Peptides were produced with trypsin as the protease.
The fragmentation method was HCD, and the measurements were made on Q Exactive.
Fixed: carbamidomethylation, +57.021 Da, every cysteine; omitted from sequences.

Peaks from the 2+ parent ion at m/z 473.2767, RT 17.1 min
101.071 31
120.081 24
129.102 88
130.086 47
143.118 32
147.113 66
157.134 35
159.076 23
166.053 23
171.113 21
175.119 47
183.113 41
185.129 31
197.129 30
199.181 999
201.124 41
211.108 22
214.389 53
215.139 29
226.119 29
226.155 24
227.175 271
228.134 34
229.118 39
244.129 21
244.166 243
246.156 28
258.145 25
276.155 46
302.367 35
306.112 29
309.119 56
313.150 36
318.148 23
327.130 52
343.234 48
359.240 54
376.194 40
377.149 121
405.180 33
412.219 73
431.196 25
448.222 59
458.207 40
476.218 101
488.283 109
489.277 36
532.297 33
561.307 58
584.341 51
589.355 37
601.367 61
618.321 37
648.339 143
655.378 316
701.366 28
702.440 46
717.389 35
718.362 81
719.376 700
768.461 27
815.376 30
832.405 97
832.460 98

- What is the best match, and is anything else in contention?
  * IIASAM[+15.9949]VPK	99%

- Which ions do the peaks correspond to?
  129.102 y1-H2O+ | 130.086 y1-NH3+ | 147.113 y1+ | 157.134 internal IA-CO | 159.076 internal AS | 185.129 internal IA | 197.129 internal VP | 199.181 a2+ | 226.155 y2-H2O+ | 227.175 b2+ | 244.166 y2+ | 306.112 internal SAM[+15.9949] | 318.148 internal AM[+15.9949]V | 343.234 y3+ | 377.149 internal ASAM[+15.9949] | 405.180 internal SAM[+15.9949]V | 561.307 y5+ | 584.341 y6-CH4SO+ | 648.339 y6+ | 655.378 y7-CH4SO+ | 701.366 y7-H2O+ | 719.376 y7+ | 768.461 y8-CH4SO+ | 832.460 y8+

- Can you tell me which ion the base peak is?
  It is a2+ at m/z 199.181: the first 2 residues (II), charge 1+, minus CO.